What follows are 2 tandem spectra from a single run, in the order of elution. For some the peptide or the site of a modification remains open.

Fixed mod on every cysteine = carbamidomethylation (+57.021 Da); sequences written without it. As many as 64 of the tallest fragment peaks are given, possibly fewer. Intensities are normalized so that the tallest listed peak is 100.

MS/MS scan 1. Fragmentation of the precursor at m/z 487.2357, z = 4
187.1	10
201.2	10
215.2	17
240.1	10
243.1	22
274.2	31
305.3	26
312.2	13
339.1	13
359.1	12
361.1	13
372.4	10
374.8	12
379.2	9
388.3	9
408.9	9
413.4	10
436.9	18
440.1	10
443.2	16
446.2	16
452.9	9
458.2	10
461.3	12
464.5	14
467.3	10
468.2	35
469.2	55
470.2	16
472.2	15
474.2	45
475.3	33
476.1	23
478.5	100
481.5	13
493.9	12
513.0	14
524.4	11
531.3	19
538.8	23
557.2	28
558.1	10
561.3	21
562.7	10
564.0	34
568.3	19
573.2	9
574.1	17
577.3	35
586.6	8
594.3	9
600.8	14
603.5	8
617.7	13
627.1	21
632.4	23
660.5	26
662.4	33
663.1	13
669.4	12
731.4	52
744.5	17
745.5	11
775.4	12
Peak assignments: -
Shortlist: unknown

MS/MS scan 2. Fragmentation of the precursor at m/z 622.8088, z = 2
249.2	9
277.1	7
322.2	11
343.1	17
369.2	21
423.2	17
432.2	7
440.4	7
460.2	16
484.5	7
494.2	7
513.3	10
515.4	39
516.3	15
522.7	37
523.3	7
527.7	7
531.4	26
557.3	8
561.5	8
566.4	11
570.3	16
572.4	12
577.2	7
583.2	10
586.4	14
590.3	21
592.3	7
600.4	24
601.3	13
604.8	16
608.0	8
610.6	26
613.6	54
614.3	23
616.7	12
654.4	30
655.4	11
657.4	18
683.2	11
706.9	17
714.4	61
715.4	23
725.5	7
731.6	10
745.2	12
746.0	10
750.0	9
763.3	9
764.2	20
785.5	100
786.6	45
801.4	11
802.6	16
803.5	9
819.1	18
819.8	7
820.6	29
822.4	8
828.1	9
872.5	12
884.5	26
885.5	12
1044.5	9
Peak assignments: -
Shortlist: unassigned

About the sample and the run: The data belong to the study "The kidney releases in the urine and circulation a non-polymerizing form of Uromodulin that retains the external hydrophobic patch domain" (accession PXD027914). Species sampled: Homo sapiens. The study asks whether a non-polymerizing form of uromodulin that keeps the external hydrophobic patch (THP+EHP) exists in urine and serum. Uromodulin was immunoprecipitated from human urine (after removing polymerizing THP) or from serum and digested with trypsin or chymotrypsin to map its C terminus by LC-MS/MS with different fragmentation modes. Sample details: method: Orbitrap Fusion Lumos, trypsin digest, CID. The digest was prepared with trypsin. The fragmentation method was CID. Fragment tolerance: 0.5 m/z.